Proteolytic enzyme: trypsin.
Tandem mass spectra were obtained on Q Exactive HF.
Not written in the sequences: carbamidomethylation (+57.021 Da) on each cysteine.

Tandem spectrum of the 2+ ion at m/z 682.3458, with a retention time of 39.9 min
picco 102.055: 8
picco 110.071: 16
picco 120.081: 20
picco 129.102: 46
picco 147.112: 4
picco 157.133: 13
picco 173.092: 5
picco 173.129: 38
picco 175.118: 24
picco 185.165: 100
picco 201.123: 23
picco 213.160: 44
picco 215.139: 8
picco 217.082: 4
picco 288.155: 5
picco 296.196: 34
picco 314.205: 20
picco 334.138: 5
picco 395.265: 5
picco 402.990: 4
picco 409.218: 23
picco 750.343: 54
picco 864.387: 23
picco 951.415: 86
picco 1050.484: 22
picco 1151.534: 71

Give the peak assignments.
ion	m/z
y1	175.118
y3	409.218
y6	750.343
y7	864.387
y8	951.415
y9	1050.484
y10	1151.534
b2	213.160
b3	314.205
b3-H2O	296.196
b4-H2O	395.265
a2	185.165
int(TV-CO)	173.129
int(TV)	201.123
int(IT)	215.139
int(TVS)	288.155
Imm-E	102.055

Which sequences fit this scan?
VITVSNPEDAYR (99%)

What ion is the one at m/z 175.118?
m/z 175.118 is assigned as y1, that is, the last residue (R), charge 1+.

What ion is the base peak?
The ion a2 accounts for m/z 185.165: the first 2 residues (VI), charge 1+, minus CO.